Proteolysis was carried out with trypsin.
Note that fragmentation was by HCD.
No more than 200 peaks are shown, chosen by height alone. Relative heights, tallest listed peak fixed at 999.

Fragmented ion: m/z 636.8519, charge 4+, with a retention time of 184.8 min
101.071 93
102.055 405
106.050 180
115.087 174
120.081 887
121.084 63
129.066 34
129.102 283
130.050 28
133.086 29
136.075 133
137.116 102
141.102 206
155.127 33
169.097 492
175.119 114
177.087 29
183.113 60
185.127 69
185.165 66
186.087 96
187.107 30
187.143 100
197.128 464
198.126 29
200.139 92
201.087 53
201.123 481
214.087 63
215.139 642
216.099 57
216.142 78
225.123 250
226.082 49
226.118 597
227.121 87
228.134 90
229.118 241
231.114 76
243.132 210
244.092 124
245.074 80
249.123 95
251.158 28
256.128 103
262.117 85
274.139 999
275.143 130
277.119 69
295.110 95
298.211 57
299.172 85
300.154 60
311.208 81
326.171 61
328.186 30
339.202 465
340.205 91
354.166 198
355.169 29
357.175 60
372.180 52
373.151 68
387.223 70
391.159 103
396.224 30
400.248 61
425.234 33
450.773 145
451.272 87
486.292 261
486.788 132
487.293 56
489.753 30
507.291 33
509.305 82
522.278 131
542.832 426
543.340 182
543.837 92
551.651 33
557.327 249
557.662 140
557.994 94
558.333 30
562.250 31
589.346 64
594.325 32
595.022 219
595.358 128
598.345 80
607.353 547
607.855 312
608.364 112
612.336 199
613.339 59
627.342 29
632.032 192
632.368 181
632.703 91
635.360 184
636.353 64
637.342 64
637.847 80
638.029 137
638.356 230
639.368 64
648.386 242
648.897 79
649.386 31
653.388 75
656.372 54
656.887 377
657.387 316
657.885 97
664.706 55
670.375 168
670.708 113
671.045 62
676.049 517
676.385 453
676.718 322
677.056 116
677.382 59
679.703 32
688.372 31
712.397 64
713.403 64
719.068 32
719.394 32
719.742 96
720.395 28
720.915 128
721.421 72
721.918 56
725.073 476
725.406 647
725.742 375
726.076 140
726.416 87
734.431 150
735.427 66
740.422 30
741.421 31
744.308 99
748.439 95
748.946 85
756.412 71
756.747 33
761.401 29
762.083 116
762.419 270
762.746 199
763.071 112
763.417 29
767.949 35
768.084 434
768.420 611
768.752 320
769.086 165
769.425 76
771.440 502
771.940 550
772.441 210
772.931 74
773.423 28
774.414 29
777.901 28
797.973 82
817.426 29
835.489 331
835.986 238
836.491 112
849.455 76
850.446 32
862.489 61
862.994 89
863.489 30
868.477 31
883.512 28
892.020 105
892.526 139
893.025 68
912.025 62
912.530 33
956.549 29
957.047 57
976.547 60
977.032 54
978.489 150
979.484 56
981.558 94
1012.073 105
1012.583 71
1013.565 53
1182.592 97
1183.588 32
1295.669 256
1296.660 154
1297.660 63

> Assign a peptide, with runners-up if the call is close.
ELEFNEIKTQVELATGQLGLRR
Probability: 99%

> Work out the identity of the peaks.
imm. F 120.081, y19+++ iso1 725.406, a2+ 215.139, y20+++ iso1 768.420, y14++ iso1 771.940, y11++ 607.353, y18+++ 676.049, y14++ 771.440, int VE-CO 201.123, y19+++ 725.073, y18+++ iso1 676.385, y20+++ 768.084, y10++ 542.832, a1+ 102.055, y12++ 656.887, y19+++ iso2 725.742, y15++ 835.489, y18+++ iso2 676.718, y20+++ iso2 768.752, y12++ iso1 657.387, y11++ iso1 607.855, y9++ 486.292, b2-H2O+ 225.123, y15+++ 557.327, int VE 229.118, y15++ iso1 835.986, y16+++ 595.022, b2+ 243.132, y14++ iso2 772.441, b3-H2O+ 354.166, y20+++ iso3 769.086, y8++ 450.773, y15+++ iso1 557.662, y19+++ iso3 726.076, y16+++ iso1 595.358, y13++ 720.915, int NE 244.092, y18+++ iso3 677.056, y1+ 175.119, y15++ iso2 836.491, int EFN 391.159, y12++ iso2 657.885, int GQ 186.087, int EF-CO 249.123, y15+++ iso2 557.994, imm. Q 101.071, int QV-CO 200.139, int QV 228.134, y8++ iso1 451.272, int GQL 299.172, int FN 262.117, y11-H2O++ 598.345, a2+ iso1 216.142, y13++ iso1 721.421, int LA 185.127, int EF 277.119, int EFN-H2O 373.151, y13-NH3++ 712.397, imm. F iso1 121.084, y7++ 400.248, int NEI 357.175, y17++ iso1 957.047, int NE-CO 216.099, y13++ iso2 721.918, y18++ 1013.565, b3+ 372.180, int NE-H2O 226.082, y15+++ iso3 558.333, y17++ 956.549, b3-H2O+ iso1 355.169, y8-NH3+ 883.512

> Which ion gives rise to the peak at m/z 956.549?
Peak at m/z 956.549, assigned y17++: the last 17 residues (EIKTQVELATGQLGLRR), charge 2+.

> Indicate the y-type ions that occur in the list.
y1, y7, y8, y9, y10, y11, y12, y13, y14, y15, y16, y17, y18, y19 and y20.

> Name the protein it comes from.
DDB1- and CUL4-associated factor 11 (DCAF11, Q8TEB1), residues 103 to 124.

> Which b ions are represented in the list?
b2 and b3.